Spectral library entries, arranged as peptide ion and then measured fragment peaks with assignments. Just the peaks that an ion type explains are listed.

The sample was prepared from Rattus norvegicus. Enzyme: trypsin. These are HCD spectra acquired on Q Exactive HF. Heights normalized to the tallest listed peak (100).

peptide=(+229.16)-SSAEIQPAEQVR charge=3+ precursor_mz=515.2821
101.072 = 18.8 immonium Q
102.056 = 7.9 immonium E
112.087 = 2.4 immonium R-NH3
141.103 = 3.3 PA-CO internal
158.092 = 3.4 y1-NH3
169.097 = 4.1 PA internal
175.119 = 20.2 y1
201.087 = 1.7 AE internal
230.171 = 19.3 whole tag
242.150 = 4.4 IQ internal
274.188 = 2.3 y2
298.140 = 2.2 PAE internal
317.202 = 1.9 b1
350.194 = 10.7 y6++
402.247 = 5.8 y3
404.233 = 4.0 b2
426.200 = 4.0 QPAE internal
447.277 = 2.0 a3
475.272 = 16.0 b3
525.264 = 2.3 PAEQV internal
531.290 = 6.8 y4
576.321 = 11.0 a4
602.327 = 12.8 y5
604.315 = 100.0 b4
682.357 = 3.6 y6-NH3
689.407 = 3.4 a5
699.380 = 82.9 y6
717.400 = 22.2 b5
810.414 = 9.7 y7-NH3
827.445 = 4.2 y7
845.458 = 5.1 b6
P(correct): 99%

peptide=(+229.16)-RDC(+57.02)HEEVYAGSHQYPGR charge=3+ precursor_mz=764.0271
110.071 = 18.4 immonium H
112.087 = 4.0 immonium R-NH3
136.075 = 7.6 immonium Y
175.119 = 23.3 y1
230.170 = 4.9 whole tag
251.153 = 8.5 b2++
312.166 = 12.6 y3-NH3
329.193 = 43.0 y3
379.189 = 15.0 y6++
399.697 = 11.0 b4++
451.220 = 8.2 y8++
455.703 = 5.2 b5-NH3++
464.218 = 29.1 b5++
486.736 = 14.5 y9++
492.258 = 20.4 y4
501.297 = 13.6 b2
520.226 = 19.6 b6-NH3++
528.741 = 100.0 b6++
568.266 = 9.4 y10++
569.766 = 6.6 b7-NH3++
578.272 = 54.5 b7++
617.798 = 5.0 y11++
620.317 = 31.8 y5
659.808 = 49.9 b8++
661.326 = 6.3 b3
682.333 = 5.5 y12++
695.327 = 27.2 b9++
723.837 = 11.2 b10++
757.369 = 19.4 y6
758.016 = 16.6 precursor-H2O+++
758.357 = 43.8 precursor-NH3+++
844.400 = 17.2 y7
899.905 = 14.8 b13++
901.427 = 57.2 y8
972.466 = 52.9 y9
981.442 = 11.3 b14++
1056.485 = 7.9 b6
1135.524 = 57.3 y10
1137.518 = 13.3 b7-H2O
1155.534 = 8.3 b7
1234.594 = 14.4 y11
1363.628 = 13.5 y12
P(correct): 99%

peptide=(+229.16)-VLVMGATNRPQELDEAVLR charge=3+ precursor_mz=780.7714
101.071 = 23.8 immonium Q
102.056 = 22.2 immonium E
112.088 = 10.0 immonium R-NH3
175.119 = 74.7 y1
230.171 = 100.0 whole tag
271.177 = 12.7 y2-NH3
301.243 = 27.6 a1
329.238 = 40.6 b1
442.323 = 27.5 b2
458.308 = 22.3 y4
541.392 = 27.8 b3
585.318 = 10.9 y10++
586.343 = 20.2 b9++
587.351 = 66.4 y5
672.433 = 14.7 b4
702.380 = 13.3 y6
775.092 = 23.5 precursor-NH3+++
800.486 = 17.2 b6
815.463 = 16.3 y7
877.477 = 60.6 b14++
900.461 = 31.4 y16++
942.006 = 18.9 b15++
949.994 = 15.6 y17++
977.521 = 32.7 b16++
1006.537 = 45.1 y18++
1027.055 = 24.5 b17++
1169.613 = 36.9 y10
P(correct): 99%